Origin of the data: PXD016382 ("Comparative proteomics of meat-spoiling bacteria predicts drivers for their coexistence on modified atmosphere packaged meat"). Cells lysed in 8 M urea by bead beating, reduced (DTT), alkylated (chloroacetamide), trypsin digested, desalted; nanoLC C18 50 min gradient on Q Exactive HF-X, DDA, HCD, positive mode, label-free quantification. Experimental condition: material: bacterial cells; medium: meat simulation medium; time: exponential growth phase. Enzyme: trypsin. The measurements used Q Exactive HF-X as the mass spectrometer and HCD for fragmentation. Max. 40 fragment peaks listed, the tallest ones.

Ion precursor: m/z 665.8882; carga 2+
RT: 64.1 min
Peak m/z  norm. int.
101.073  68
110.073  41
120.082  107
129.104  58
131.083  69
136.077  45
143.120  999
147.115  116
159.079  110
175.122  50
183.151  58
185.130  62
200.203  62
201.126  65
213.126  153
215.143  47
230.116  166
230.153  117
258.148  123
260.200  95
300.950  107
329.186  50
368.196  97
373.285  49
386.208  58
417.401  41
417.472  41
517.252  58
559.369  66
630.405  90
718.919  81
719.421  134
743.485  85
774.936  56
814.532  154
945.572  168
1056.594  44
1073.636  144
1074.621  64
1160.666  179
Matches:
* (cam)-LSQMALAWLLK 85%
Formula: C62H103N15O15S; Calculated monoisotopic mass: 1329.7479 Da; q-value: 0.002; Precursor neutral mass: 1329.762 Da; Order taken from the database: none
Labelled peaks: 143.12: a1; 1160.67: y10; 945.57: y8; 814.53: y7; 1073.64: y9; 258.15: b2; 230.15: a2; 147.12: y1; 368.20: b3-H2O; 260.20: y2; 630.41: y5; 743.49: y6; 101.07: imm(Q); 559.37: y4; 185.13: internal-AL; 129.10: y1-H2O; 517.25: b4; 386.21: b3; 373.29: y3